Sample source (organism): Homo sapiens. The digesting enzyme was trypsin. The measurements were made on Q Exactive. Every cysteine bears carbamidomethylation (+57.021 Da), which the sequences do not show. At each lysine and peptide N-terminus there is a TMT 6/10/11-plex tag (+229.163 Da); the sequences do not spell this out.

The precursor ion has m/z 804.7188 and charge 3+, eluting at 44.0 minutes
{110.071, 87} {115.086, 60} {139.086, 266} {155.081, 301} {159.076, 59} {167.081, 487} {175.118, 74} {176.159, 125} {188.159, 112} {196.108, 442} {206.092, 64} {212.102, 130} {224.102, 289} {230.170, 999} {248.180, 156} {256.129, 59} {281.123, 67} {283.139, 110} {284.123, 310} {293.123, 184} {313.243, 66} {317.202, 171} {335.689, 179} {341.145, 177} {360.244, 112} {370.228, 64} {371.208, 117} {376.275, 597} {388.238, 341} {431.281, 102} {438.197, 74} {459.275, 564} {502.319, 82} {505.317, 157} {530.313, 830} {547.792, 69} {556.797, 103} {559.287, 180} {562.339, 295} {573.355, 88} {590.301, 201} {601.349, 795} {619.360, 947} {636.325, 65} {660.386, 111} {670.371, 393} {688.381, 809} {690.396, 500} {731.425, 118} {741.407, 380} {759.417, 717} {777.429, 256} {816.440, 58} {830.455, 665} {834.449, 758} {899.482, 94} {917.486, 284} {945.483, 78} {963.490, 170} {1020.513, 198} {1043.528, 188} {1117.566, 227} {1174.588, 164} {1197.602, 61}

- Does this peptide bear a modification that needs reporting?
  The answer is yes: phosphorylation on S11.

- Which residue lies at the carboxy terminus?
  Lysine, written K.

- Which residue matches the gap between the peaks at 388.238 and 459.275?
  With a residue mass of 71.037, alanine (A) matches the gap of 71.037.

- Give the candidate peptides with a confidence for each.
  SAAAASAASGS[Phospho]PGPGEGSAGGEK (prob. 98%)

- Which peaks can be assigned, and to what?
  230.17: cleaved tag | 619.36: y4+ | 530.31: b4+ | 688.38: b6+ | 601.35: b5+ | 834.45: y7+ | 759.42: b7+ | 830.46: b8+ | 376.28: y1+ | 459.28: b3+ | 690.40: y5+ | 670.37: b6-H2O+ | 741.41: b7-H2O+ | 388.24: b2+ | 284.12: internal-PGE | 155.08: internal-PG | 562.34: y3+ | 917.49: b9+ | 777.43: y6+ | 1117.57: y10+ | 1020.51: y9+ | 1043.53: b11-H3PO4+ | 559.29: y10++ | 341.15: internal-GPGE | 317.20: b1+ | 963.49: y8+ | 1174.59: y11+ | 505.32: y2+ | 212.10: internal-GPG | 731.43: a7+ | 360.24: a2+ | 660.39: a6+ | 431.28: a3+ | 899.48: b9-H2O+ | 573.36: a5+ | 502.32: a4+ | 945.48: y8-H2O+ | 438.20: internal-PGPGE | 636.33: y12++ | 370.23: b2-H2O+ | 1197.60: b13-H3PO4+ | 159.08: internal-AS | 816.44: y7-H2O+

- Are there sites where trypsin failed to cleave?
  No.

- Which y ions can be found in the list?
  y1, y2, y3, y4, y5, y6, y7, y8, y9, y10, y11 and y12.